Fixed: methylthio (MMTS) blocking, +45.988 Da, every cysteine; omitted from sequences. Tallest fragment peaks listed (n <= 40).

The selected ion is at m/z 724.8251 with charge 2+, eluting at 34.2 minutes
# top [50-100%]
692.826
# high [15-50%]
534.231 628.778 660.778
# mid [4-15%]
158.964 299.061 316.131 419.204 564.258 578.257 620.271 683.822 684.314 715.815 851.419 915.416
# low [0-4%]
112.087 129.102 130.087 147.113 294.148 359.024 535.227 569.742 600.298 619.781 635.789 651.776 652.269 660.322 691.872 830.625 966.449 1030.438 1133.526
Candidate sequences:
1. RFDDAVVQSDM(+15.99)K and a sodium ion in place of a proton (+21.982 Da), position not fixed by the fragments | low, 40%
Neutral mass: 1447.636 Da
Fragment ions: 112.09 is immonium R-NH3 | 129.10 is y1-H2O | 130.09 is y1-NH3 | 147.11 is y1 | 294.15 is y2 | 419.20 is b3 | 534.23 is b4 | 569.74 is b10-NH3^2 | 578.26 is b10^2 | 651.78 is b11^2 | 692.83 is precursor-CH4SO^2 | 715.82 is precursor-H2O^2 | 851.42 is y8-CH4SO | 915.42 is y8 | 966.45 is y9-CH4SO

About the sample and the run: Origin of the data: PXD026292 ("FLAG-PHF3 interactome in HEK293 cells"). The sample originates from Homo sapiens. Sample conditions: strain: HEK293T; material: cells (anti-FLAG immunoprecipitate); time: 48 h after transfection; extract: glycine eluate, trypsin digest. The peptides come from proteins digested with trypsin. The spectra come from Q Exactive, and fragmentation was by HCD.